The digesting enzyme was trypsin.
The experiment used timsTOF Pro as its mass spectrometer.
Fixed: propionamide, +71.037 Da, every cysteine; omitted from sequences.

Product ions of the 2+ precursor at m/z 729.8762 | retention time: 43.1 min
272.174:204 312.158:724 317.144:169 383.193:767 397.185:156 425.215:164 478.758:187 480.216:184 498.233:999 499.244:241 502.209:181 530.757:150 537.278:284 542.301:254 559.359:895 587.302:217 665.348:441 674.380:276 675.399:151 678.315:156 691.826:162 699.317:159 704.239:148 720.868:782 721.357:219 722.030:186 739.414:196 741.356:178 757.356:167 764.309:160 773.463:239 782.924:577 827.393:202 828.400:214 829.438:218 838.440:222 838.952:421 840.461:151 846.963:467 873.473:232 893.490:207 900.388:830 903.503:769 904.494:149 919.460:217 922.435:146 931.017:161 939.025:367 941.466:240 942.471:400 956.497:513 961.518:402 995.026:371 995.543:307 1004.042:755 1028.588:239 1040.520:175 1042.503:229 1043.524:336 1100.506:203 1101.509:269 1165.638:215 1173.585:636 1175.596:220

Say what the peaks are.
559.359: y(5)
674.380: y(6) +D
961.518: y(8) +CL
1173.585: y(10) +PD
587.302: y(10)²⁺
665.348: y(11)²⁺ +R
498.233: b(4)
900.388: b(7) +CLD
1100.506: b(9) +TV
480.216: b(4)-H2O
720.868: precursor-H2O²⁺
721.357: precursor-NH3²⁺
1101.509: b(9) iso1

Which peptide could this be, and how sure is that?
ERPDCLDTVLAR - confident

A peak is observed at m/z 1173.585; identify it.
m/z 1173.585, ion y(10), the last 10 residues (PDCLDTVLAR), charge 1+.

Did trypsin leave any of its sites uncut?
No site was missed.

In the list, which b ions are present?
b4, b7 and b9.